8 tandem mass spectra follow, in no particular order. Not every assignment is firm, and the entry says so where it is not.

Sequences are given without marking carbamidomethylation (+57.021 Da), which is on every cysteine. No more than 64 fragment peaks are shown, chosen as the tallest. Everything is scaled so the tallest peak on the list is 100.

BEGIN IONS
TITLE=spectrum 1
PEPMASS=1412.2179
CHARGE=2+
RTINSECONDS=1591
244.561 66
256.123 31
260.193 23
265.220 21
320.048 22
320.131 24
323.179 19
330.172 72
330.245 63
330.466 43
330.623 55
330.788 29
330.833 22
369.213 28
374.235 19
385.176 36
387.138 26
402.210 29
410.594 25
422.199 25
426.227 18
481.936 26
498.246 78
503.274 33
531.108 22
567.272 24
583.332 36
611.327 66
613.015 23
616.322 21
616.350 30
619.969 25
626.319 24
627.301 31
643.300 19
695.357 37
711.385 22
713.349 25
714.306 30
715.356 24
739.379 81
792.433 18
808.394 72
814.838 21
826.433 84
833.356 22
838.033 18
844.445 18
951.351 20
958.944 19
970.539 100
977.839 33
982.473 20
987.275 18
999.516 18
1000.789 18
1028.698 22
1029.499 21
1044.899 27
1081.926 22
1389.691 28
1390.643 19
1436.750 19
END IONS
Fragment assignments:
260.193  y2
374.235  y3
503.274  y4
616.350  y5
970.539  y9
999.516  y18++
369.213  b4
498.246  b5
611.327  b6
739.379  b7
826.433  b8
792.433  y15-H2O++
808.394  b8-H2O
583.332  a6
711.385  a7
256.123  int PAS
426.227  int LQSP
Candidate peptides:
1) IPASELQSPIWNVFAEAPSAVLENLK [0.90]
Chemical formula: C130H203N31O39
Precursor neutral mass: 2822.421 Da

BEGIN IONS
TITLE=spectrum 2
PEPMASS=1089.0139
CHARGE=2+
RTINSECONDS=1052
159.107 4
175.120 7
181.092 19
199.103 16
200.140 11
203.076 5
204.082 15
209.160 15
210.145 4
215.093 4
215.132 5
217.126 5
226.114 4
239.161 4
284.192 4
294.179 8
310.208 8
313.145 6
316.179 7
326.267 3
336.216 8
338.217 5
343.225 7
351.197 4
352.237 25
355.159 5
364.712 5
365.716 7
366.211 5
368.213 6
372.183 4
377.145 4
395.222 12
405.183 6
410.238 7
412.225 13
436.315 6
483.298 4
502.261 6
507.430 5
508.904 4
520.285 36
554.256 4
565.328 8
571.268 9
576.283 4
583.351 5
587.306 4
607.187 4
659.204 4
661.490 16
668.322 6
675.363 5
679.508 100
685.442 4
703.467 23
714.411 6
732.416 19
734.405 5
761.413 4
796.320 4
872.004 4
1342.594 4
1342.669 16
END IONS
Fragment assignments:
175.120  y1
520.285  y4
587.306  y9++
313.145  b3
412.225  b4
502.261  y4-H2O
Candidate peptides:
1) SPQVEEYNGVWPRDPFTR [0.90]
Chemical formula: C98H141N27O30
Precursor neutral mass: 2176.013 Da

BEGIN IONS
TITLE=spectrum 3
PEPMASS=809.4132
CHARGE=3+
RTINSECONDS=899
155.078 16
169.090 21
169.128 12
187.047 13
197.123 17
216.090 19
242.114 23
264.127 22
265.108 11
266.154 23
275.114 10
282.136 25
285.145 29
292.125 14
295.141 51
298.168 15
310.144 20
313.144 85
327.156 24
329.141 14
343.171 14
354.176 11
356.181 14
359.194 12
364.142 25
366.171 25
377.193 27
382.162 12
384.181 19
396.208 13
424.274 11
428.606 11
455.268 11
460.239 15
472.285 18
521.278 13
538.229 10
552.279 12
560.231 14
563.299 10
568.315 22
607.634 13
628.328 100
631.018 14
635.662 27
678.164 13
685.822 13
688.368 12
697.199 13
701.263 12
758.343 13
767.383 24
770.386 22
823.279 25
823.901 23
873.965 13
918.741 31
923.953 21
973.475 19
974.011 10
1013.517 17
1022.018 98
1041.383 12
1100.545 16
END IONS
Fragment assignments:
359.194  y3
472.285  y4
770.386  y7
628.328  y11++
685.822  y12++
767.383  y13++
823.901  y14++
923.953  y16++
973.475  y17++
1022.018  y18++
169.090  b2
313.144  b4
384.181  b5
455.268  y4-NH3
568.315  y5-H2O
285.145  y5-NH3++
377.193  y7-NH3++
758.343  y13-H2O++
1013.517  y18-NH3++
295.141  b4-H2O
366.171  b5-H2O
356.181  a5
155.078  int PG
169.128  int PV-CO
197.123  int PV
216.090  int NT
298.168  int PVT
Candidate peptides:
1) APGSAPVTVIYDNTNRPSNIPSR [0.99]
Chemical formula: C104H168N32O35
Precursor neutral mass: 2425.218 Da

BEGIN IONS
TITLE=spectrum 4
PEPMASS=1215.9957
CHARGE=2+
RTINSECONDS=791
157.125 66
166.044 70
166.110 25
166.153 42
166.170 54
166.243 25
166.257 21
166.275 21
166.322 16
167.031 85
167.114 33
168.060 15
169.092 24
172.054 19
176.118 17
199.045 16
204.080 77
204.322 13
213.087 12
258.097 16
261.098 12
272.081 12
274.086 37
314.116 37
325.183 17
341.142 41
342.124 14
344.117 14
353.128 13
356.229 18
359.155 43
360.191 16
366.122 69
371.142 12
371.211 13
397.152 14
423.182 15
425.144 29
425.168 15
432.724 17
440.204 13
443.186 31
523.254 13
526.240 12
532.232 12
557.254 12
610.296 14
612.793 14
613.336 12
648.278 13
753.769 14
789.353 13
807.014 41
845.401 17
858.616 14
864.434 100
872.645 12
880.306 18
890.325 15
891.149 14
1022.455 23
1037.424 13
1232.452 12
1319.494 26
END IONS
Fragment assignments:
360.191  y3
523.254  y4
610.296  y5
1232.452  y10
1319.494  y11
258.097  b2
359.155  b3
557.254  b5
341.142  b3-H2O
342.124  b3-NH3
443.186  b4-NH3
Candidate peptides:
1) QETTPINDNVSQCCSSSYANR [0.90]
Chemical formula: C95H151N31O40S2
Precursor neutral mass: 2429.977 Da

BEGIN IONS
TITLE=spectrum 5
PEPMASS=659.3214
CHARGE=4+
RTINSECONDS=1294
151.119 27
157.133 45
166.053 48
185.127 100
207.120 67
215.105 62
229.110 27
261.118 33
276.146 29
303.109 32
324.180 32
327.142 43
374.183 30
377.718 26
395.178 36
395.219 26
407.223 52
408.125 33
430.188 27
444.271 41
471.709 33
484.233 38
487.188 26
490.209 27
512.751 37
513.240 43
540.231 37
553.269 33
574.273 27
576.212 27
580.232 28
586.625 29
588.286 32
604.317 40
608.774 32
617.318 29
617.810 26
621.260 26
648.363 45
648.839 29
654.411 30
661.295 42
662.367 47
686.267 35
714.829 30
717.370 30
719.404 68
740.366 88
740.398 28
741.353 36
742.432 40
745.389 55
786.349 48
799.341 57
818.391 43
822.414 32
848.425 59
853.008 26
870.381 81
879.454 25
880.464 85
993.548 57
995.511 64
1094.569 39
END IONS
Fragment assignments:
407.223  y3
648.363  y6
719.404  y7
848.425  y8
995.511  y9
1094.569  y10
185.127  b2
484.233  b5
799.341  b8
870.381  b9
717.370  y14-H2O++
157.133  a2
Candidate peptides:
1) AIANNEADAISLDGGQVFEAGLAPYK [0.90]
Chemical formula: C116H180N30O40
Precursor neutral mass: 2633.256 Da

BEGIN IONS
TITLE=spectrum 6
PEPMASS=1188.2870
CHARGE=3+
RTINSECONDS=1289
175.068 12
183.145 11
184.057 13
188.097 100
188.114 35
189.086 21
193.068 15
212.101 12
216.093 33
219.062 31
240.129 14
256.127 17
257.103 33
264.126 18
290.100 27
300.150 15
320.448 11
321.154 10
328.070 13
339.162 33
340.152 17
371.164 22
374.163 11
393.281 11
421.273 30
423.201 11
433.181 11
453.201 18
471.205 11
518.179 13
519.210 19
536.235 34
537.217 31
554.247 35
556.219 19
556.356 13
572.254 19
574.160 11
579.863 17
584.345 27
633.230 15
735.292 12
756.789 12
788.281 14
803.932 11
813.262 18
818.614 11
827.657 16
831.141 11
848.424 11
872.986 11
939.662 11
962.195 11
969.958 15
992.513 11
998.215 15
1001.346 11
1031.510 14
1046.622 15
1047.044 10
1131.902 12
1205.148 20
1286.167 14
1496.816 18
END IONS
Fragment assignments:
848.424  y7
1047.044  y18++
1286.167  y22++
216.093  b2
471.205  b5
572.254  b6
992.513  b10
453.201  b5-H2O
554.247  b6-H2O
188.097  a2
256.127  int TGP
300.150  int PTT
421.273  int PPLI
Candidate peptides:
1) NTGPTTPPLIYPFAPHPEELSLSRVTLSCLVR [0.60]
2) other [0.40]
Precursor neutral mass: 3561.839 Da

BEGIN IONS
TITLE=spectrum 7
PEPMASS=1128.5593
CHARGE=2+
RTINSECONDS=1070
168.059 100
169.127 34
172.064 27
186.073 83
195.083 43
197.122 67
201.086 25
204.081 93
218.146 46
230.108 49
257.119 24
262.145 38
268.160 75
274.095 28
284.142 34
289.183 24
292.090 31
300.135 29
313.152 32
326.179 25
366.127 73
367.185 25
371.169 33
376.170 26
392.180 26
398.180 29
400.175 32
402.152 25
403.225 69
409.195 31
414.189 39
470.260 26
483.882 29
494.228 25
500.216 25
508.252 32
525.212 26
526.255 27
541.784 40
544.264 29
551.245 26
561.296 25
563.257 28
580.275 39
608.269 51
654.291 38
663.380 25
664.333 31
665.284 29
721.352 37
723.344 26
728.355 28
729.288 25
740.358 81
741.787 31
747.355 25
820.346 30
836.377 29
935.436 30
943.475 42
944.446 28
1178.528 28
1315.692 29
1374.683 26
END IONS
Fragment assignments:
262.145  y2
561.296  y5
943.475  y9
1315.692  y13
526.255  b6
544.264  y5-NH3
508.252  b6-H2O
580.275  b7-NH3
721.352  b9-H2O
Candidate peptides:
1) NGSPVAAAATTATTVGPEVVAESR [0.60]
2) other [0.40]
Precursor neutral mass: 2255.104 Da

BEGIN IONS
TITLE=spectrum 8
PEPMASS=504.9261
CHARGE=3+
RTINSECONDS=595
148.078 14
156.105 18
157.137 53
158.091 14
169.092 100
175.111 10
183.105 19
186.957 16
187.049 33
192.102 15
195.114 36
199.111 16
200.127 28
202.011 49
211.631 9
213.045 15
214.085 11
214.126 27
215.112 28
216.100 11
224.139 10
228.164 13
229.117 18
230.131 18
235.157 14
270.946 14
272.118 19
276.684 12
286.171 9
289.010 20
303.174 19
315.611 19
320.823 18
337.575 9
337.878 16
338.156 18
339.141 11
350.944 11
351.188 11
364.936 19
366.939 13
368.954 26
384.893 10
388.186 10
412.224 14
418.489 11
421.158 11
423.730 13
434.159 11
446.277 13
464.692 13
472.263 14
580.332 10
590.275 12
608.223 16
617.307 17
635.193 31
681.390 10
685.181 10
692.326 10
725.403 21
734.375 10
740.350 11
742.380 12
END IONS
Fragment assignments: no assignments
Candidate peptides: none found
Precursor neutral mass: 1511.756 Da

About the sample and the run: The sample was taken from Gallus gallus. Digestion of the proteins employed trypsin.